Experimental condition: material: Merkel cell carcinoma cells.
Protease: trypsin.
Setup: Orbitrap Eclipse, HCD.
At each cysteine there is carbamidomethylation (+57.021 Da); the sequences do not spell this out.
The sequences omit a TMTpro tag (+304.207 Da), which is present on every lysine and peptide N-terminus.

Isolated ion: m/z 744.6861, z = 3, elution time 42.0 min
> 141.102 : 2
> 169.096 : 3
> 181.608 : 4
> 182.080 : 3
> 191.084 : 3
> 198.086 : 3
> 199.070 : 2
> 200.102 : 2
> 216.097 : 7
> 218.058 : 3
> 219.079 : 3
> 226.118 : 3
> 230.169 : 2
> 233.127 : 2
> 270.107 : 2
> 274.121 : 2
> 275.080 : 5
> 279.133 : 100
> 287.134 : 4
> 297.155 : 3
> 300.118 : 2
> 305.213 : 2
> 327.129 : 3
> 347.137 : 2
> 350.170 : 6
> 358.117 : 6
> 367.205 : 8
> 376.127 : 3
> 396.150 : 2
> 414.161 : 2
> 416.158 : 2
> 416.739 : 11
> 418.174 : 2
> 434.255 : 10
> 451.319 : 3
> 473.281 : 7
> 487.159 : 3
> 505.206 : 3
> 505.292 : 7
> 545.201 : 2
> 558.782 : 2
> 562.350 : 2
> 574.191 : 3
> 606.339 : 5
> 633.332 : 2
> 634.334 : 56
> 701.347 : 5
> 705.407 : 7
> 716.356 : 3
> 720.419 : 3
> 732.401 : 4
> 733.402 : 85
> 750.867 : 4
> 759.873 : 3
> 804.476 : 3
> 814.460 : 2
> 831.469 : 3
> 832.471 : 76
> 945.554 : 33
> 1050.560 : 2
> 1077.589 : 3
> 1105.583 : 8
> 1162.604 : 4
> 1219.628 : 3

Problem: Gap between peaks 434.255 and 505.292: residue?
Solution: Between the peaks lies a gap of 71.037, matching alanine (A), for which the residue mass is 71.037.

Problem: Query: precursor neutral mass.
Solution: Evaluating 3 × (m/z − 1.00728) gives 2231.036 Da.

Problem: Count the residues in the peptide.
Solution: 18 residues.

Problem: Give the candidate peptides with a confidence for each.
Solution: EAEVVLCGGTESMSQAPY (confidence 99%)

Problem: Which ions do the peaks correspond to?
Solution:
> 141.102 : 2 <internal AP-CO>
> 169.096 : 3 <internal AP>
> 181.608 : 4 <n/a>
> 182.080 : 3 <y1>
> 191.084 : 3 <internal SM-CO>
> 198.086 : 3 <internal SQ-H2O>
> 199.070 : 2 <n/a>
> 200.102 : 2 <internal QA>
> 216.097 : 7 <internal SQ>
> 218.058 : 3 <internal CG>
> 219.079 : 3 <internal SM>
> 226.118 : 3 <n/a>
> 230.169 : 2 <n/a>
> 233.127 : 2 <n/a>
> 270.107 : 2 <n/a>
> 274.121 : 2 <internal LC>
> 275.080 : 5 <internal CGG>
> 279.133 : 100 <y2>
> 287.134 : 4 <internal SQA>
> 297.155 : 3 <internal QAP>
> 300.118 : 2 <n/a>
> 305.213 : 2 <tag ion>
> 327.129 : 3 <n/a>
> 347.137 : 2 <internal MSQ>
> 350.170 : 6 <y3>
> 358.117 : 6 <n/a>
> 367.205 : 8 <n/a>
> 376.127 : 3 <internal CGGT>
> 396.150 : 2 <n/a>
> 414.161 : 2 <n/a>
> 416.158 : 2 <n/a>
> 416.739 : 11 <n/a>
> 418.174 : 2 <internal MSQA>
> 434.255 : 10 <b1>
> 451.319 : 3 <n/a>
> 473.281 : 7 <n/a>
> 487.159 : 3 <n/a>
> 505.206 : 3 <n/a>
> 505.292 : 7 <b2>
> 545.201 : 2 <n/a>
> 558.782 : 2 <n/a>
> 562.350 : 2 <n/a>
> 574.191 : 3 <n/a>
> 606.339 : 5 <a3>
> 633.332 : 2 <n/a>
> 634.334 : 56 <b3>
> 701.347 : 5 <n/a>
> 705.407 : 7 <a4>
> 716.356 : 3 <n/a>
> 720.419 : 3 <n/a>
> 732.401 : 4 <n/a>
> 733.402 : 85 <b4>
> 750.867 : 4 <n/a>
> 759.873 : 3 <n/a>
> 804.476 : 3 <a5>
> 814.460 : 2 <b5-H2O>
> 831.469 : 3 <n/a>
> 832.471 : 76 <b5>
> 945.554 : 33 <b6>
> 1050.560 : 2 <n/a>
> 1077.589 : 3 <a7>
> 1105.583 : 8 <b7>
> 1162.604 : 4 <b8>
> 1219.628 : 3 <b9>

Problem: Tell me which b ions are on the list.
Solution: b1, b2, b3, b4, b5, b6, b7, b8 and b9.

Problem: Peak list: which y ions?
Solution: y1, y2 and y3.